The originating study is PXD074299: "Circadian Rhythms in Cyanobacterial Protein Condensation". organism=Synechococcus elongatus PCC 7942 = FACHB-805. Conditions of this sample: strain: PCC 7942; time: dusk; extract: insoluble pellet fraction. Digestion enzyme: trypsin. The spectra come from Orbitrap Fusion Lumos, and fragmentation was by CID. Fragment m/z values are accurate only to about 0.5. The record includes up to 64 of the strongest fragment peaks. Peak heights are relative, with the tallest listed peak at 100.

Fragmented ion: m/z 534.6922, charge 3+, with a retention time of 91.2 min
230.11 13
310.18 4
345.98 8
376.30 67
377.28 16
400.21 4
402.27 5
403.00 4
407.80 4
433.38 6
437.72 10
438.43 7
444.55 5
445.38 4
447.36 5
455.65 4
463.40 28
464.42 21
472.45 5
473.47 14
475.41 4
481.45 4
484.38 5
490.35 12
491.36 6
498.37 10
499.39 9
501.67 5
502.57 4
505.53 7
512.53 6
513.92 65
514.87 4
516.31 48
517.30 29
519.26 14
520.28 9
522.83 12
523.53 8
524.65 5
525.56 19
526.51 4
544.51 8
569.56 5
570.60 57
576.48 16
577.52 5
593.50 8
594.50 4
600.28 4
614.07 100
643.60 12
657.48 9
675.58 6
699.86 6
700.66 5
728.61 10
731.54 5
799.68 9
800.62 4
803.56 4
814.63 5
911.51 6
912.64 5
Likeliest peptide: [TMT6plex]-LASTLVIVISK[TMT6plex] (confidence 99%)
Modifications: a TMT 6/10/11-plex tag on the N-terminus and a TMT 6/10/11-plex tag on K11
Molecular formula: C69[13C]8H138N14[15N]2O19
Bonds covered: 6 of 10
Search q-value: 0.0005
Organism: Synechococcus elongatus
Observed mass: 1601.055 Da
Peaks accounted for:
  376.30 y1
  377.28 y1+i
  444.55 y6(2+)
  463.40 y2
  473.47 a3
  513.92 b8(2+)
  570.60 b9(2+)
  576.48 y3
  577.52 y3+i
  614.07 b10(2+)
  657.48 y4-H2O
  675.58 y4
  814.63 b6